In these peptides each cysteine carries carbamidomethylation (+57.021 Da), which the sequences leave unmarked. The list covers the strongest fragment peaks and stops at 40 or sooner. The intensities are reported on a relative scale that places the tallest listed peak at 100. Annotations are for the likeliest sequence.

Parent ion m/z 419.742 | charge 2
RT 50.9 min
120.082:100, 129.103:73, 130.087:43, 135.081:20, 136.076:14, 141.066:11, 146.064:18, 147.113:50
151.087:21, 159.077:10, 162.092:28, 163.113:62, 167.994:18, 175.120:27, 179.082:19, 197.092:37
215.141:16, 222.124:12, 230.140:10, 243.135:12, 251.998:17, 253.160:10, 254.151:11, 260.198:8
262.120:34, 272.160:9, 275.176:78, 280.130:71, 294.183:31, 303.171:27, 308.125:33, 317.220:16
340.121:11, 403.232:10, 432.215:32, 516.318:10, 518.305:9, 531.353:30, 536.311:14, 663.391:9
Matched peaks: 120.082 = immonium F, 275.176 = a3, 129.103 = y1-H2O, 147.113 = y1, 130.087 = y1-NH3, 432.215 = b4, 303.171 = b3, 536.311 = y4, 518.305 = y4-H2O, 260.198 = y2
ID: KSSEFLK
Match probability: 0.95
PTMs: none; Theoretical neutral mass: 837.4596 Da; Organism: Homo sapiens; Order not fixed by the main ion series: K1-S3

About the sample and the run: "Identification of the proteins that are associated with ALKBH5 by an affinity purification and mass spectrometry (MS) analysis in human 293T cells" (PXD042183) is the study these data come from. In terms of species, the sample is from Homo sapiens. The protease here was trypsin. Which instrument and fragmentation? Q Exactive and HCD.